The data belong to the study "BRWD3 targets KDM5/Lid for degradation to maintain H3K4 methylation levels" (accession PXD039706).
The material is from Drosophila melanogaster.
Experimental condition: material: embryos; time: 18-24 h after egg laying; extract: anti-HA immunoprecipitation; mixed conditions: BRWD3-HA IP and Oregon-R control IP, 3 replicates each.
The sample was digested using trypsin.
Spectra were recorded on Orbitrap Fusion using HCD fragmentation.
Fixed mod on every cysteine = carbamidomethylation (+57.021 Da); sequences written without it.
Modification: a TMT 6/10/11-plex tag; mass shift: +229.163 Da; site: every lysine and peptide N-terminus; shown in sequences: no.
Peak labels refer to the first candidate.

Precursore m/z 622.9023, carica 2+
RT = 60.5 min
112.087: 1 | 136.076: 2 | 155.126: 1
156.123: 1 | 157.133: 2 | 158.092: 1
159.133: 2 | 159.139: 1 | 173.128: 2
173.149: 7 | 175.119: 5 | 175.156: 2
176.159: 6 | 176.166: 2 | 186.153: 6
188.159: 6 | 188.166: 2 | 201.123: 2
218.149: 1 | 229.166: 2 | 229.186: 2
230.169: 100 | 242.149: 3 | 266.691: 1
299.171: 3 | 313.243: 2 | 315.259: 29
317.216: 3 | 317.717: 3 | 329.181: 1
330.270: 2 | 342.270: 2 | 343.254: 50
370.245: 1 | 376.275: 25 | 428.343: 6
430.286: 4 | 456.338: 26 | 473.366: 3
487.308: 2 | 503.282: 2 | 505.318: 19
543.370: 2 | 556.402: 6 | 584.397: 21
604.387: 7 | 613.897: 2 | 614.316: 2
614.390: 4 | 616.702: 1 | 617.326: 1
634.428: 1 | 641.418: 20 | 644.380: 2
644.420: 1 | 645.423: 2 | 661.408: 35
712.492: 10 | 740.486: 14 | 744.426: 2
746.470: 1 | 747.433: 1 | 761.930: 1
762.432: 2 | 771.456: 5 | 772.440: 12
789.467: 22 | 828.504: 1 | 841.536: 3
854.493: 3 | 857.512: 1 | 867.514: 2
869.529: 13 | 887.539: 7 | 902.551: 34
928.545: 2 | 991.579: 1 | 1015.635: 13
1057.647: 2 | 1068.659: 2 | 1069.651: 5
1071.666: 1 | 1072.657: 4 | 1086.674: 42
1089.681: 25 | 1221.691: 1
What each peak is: y(1) (376.275), y(2) (505.318), y(3) (604.387), y(4) (661.408), y(5) (789.467), y(6) (902.551), b(1) (343.254), b(2) (456.338), b(3) (584.397), b(4) (641.418), b(5) (740.486), b(6) (869.529), y(2)-18 (487.308), y(4)-17 (644.380), y(5)-18 (771.456), y(5)-17 (772.440), a(1) (315.259), a(2) (428.343), a(3) (556.402), a(5) (712.492), a(6) (841.536), prec-18^2 (613.897), prec-17^2 (614.390), int. LQ (242.149), int. LQG (299.171), intact tag (230.169)
Call: LLQGVEK (very high, 99%)
Modifications: only the fixed ones | Chemical formula: C51[13C]8H103N11[15N]2O15 | Precursor mass error: -0.4 ppm | Matched intensity: 69% | Cleavages seen: 6 of 6 | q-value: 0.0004 | Measured neutral mass: 1243.790 Da